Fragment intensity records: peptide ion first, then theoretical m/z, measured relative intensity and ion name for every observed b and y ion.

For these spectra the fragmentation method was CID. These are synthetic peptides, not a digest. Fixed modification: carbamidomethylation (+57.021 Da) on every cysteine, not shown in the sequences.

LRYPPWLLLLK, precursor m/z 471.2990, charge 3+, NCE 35
243.686 2 y4²⁺
260.197 5 y2
265.658 11 b4²⁺
270.192 4 b2
300.228 27 y5²⁺
314.184 14 b5²⁺
373.281 22 y3
393.268 48 y6²⁺
407.224 85 b6²⁺
433.256 9 b3
441.794 3 y7²⁺
463.766 100 b7²⁺
486.365 61 y4
490.321 5 y8²⁺
520.308 34 b8²⁺
530.309 3 b4
571.852 7 y9²⁺
576.850 13 b9²⁺
599.449 63 y5
633.392 7 b10²⁺
785.528 17 y6
813.441 16 b6
882.581 3 y7
926.525 3 b7

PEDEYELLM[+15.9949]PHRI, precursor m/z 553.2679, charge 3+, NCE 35
227.103 5 b2
261.661 11 y4²⁺
288.203 5 y2
335.179 8 y5²⁺
342.130 4 b3
391.721 6 y6²⁺
425.262 7 y3
448.263 12 y7²⁺
471.172 7 b4
512.784 4 y8²⁺
522.315 100 y4
594.316 9 y9²⁺
634.235 6 b5
658.837 6 y10²⁺
669.350 32 y5
685.800 5 b11²⁺
716.350 44 y11²⁺
763.278 29 b6
763.851 15 b12²⁺
780.872 17 y12²⁺
782.434 12 y6
876.362 39 b7
895.518 2 y7
989.446 11 b8
1136.482 2 b9

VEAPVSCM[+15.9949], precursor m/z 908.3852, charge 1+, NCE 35
326.084 5 y2
413.116 16 y3
496.277 5 b5
583.309 3 b6
609.237 100 y5
680.274 56 y6
743.339 17 b7

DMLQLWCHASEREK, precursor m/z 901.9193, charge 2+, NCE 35
360.159 13 b3
428.717 2 y7²⁺
432.257 14 y3
488.217 10 b4
508.733 2 y8²⁺
561.299 6 y4
601.301 20 b5
648.331 33 y5
658.314 19 y10²⁺
686.295 2 b11²⁺
719.368 33 y6
722.344 8 y11²⁺
764.345 19 b12²⁺
778.886 32 y12²⁺
787.381 13 b6
828.867 53 b13²⁺
844.406 100 y13²⁺
856.427 64 y7
947.411 7 b7
1016.458 72 y8
1084.470 16 b8
1155.507 24 b9
1202.537 85 y9
1242.539 7 b10
1315.621 37 y10
1371.582 15 b11
1443.680 10 y11
1527.683 2 b12

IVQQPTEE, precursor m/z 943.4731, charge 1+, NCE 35
277.103 2 y2
341.218 6 b3
378.151 3 y3
469.277 27 b4
475.203 100 y4
566.330 6 b5
603.262 22 y5
667.377 7 b6
731.321 28 y6
796.420 59 b7
830.389 1 y7

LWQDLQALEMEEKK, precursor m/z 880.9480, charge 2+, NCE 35
275.208 8 y2
300.171 19 b2
404.250 10 y3
428.229 11 b3
533.293 14 y4
543.256 26 b4
609.824 12 y10²⁺
656.340 25 b5
664.333 55 y5
667.337 4 y11²⁺
731.366 85 y12²⁺
784.399 18 b6
793.376 65 y6
807.895 5 b13²⁺
824.406 62 y13²⁺
855.436 23 b7
906.460 58 y7
968.520 18 b8
977.497 100 y8
1097.563 18 b9
1105.556 74 y9
1218.640 56 y10
1228.603 9 b10
1333.667 64 y11
1357.646 10 b11
1461.725 40 y12
1486.688 15 b12
1614.783 6 b13

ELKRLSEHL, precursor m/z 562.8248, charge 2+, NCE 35
269.161 7 y2
398.203 3 y3
428.748 1 b7²⁺
441.761 6 y7²⁺
485.235 3 y4
497.277 100 b8²⁺
498.303 19 y8²⁺
527.330 3 b4
598.320 3 y5
640.414 1 b5
727.446 3 b6
754.421 3 y6
856.489 12 b7
882.516 3 y7

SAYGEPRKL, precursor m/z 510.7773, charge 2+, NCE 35
159.076 2 b2
260.197 2 y2
322.140 5 b3
350.211 8 y6²⁺
379.161 2 b4
431.743 100 y7²⁺
445.230 2 b8²⁺
467.261 10 y8²⁺
513.351 2 y4
642.393 6 y5
699.415 35 y6
761.358 2 b7
862.478 13 y7

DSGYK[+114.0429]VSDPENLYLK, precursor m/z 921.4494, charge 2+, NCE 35
423.260 14 y3
536.344 4 y4
650.387 10 y5
653.781 1 b11²⁺
665.289 18 b5
710.323 15 b12²⁺
764.357 39 b6
779.430 1 y6
791.855 5 b13²⁺
820.420 18 y13²⁺
851.389 12 b7
876.483 100 y7
966.416 39 b8
991.509 22 y8
1078.542 86 y9
1177.610 52 y10
1192.512 3 b10
1306.555 2 b11
1419.748 15 y11
1582.702 5 b13
1695.786 4 b14

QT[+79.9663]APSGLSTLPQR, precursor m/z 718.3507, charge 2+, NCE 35
310.080 2 b2
381.117 5 b3
400.230 100 y3
513.314 20 y4
528.296 24 y10²⁺
563.814 6 y11²⁺
614.362 12 y5
654.321 6 y12²⁺
701.394 51 y6
814.478 5 y7
871.500 8 y8
958.532 2 y9
1036.471 4 b10
1055.584 28 y10
1126.621 5 y11

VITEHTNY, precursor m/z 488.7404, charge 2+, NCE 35
182.081 9 y1
213.160 27 b2
296.124 2 y2
314.207 2 b3
382.664 2 y6²⁺
397.172 2 y3
398.203 8 b7²⁺
439.206 1 y7²⁺
534.231 2 y4
580.309 2 b5
663.273 4 y5
681.357 3 b6
764.321 100 y6
795.400 17 b7
877.405 3 y7